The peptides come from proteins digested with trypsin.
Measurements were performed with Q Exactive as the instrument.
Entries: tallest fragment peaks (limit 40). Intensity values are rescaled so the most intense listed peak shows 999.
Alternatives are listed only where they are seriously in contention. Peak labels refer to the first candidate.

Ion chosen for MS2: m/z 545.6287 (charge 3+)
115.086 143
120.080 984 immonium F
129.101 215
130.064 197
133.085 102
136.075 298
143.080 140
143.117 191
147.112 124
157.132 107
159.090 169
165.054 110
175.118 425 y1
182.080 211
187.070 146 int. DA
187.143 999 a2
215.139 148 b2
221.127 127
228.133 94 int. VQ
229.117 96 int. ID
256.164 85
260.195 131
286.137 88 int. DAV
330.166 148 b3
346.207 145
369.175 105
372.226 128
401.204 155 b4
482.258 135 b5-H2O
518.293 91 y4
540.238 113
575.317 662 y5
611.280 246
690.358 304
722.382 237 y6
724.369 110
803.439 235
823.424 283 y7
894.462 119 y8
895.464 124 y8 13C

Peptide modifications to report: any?
Nope.

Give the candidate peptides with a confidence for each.
TIDAVQLATFGLTER
Estimated probability: 99%
Other candidates: -

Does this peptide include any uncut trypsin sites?
Missed cleavages: none.

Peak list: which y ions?
y1, y4, y5, y6, y7 and y8.